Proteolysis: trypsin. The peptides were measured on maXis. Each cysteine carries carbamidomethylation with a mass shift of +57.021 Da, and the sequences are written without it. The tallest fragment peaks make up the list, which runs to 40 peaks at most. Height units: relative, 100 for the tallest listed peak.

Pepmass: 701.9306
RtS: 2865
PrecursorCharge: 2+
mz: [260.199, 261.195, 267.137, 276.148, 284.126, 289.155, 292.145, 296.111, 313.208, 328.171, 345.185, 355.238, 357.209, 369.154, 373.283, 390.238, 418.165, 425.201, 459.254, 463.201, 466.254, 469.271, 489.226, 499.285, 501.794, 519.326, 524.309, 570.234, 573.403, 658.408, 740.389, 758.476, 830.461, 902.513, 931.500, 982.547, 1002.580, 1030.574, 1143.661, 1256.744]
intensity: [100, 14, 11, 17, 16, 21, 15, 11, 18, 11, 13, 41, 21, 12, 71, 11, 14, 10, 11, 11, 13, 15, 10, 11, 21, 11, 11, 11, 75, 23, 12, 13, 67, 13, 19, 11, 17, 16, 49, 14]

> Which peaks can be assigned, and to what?
260.199 -> y2, 573.403 -> y5, 373.283 -> y3, 830.461 -> b7, 1143.661 -> b10, 355.238 -> b3, 658.408 -> b5, 931.500 -> b8, 1002.580 -> a9, 1030.574 -> b9, 1256.744 -> b11, 466.254 -> b8++

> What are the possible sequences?
- LQLFRGDTVLLK, high, 99%